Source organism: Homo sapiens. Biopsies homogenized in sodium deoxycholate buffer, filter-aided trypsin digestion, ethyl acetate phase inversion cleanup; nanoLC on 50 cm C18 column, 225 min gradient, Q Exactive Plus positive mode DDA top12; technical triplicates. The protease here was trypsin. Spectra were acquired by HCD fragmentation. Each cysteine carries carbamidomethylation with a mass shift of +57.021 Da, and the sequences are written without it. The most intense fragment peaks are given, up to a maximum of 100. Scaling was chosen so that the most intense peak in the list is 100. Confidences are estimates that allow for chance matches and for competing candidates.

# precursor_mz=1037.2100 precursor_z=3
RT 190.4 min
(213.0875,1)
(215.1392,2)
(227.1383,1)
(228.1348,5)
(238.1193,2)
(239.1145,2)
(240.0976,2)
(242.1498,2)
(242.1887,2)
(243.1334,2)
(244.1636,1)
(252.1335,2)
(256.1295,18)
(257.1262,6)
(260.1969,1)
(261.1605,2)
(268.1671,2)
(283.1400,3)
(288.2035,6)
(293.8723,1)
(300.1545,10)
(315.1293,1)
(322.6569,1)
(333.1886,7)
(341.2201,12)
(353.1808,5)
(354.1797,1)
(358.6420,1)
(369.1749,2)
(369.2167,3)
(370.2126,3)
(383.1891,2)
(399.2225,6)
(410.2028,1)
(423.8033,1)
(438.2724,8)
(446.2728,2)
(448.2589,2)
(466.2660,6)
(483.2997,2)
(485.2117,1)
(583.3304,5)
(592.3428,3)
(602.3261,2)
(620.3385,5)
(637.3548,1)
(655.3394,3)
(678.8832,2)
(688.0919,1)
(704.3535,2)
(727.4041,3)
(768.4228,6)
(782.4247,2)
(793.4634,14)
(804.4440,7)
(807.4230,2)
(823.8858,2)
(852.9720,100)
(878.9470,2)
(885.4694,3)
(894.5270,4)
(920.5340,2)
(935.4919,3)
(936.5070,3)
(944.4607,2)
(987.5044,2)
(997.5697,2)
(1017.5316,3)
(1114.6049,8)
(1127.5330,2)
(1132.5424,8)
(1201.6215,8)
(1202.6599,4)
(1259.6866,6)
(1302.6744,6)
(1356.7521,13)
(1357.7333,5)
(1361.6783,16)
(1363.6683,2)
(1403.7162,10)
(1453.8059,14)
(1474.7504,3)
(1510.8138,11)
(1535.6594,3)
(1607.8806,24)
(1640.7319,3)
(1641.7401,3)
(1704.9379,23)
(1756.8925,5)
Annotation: 300.1545: b3 | 333.1886: y3 | 399.2225: b4 | 446.2728: y4 | 583.3304: y5 | 655.3394: b6 | 768.4228: b7 | 793.4634: y7 | 878.9470: y17++ | 894.5270: y8 | 1114.6049: y10 | 1201.6215: y11 | 1302.6744: y12 | 1403.7162: y13 | 1474.7504: y14 | 1756.8925: y17
Likeliest peptide: ADIVQQLLQQGASPNAATTSGYTPLHLSAR with an M+1 precursor (confidence 90%)
Formula: C134H218N40O45
Explained intensity: 20%
Backbone bonds with an ion: 15 of 29
From protein: Ankyrin-3 (ANK3, Q12955)
Measured neutral mass: 3108.608 Da (M+1 peak)